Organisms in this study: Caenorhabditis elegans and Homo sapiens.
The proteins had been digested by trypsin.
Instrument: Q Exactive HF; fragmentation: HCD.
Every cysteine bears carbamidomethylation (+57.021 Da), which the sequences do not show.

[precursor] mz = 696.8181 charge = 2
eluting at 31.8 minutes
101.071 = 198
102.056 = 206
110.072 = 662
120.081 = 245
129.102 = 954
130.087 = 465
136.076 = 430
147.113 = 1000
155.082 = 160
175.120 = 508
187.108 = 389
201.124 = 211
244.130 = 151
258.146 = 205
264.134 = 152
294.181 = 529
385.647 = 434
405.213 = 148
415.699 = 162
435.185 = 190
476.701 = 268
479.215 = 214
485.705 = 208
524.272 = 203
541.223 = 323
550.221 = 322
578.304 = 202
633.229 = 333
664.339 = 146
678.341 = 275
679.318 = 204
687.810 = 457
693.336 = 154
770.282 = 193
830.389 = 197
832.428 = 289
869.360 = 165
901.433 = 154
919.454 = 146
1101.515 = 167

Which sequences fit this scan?
QYAEAHDNAAFR (confidence 0.99)

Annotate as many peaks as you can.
[(175.12, "y1"), (578.30, "y5"), (693.34, "y6"), (830.39, "y7"), (415.70, "y7(2+)"), (901.43, "y8"), (1101.52, "y10"), (101.07, "a1"), (264.13, "a2"), (687.81, "precursor-H2O(2+)"), (102.06, "imm(E)"), (110.07, "imm(H)"), (120.08, "imm(F)"), (136.08, "imm(Y)")]

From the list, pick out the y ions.
y1, y5, y6, y7, y8 and y10.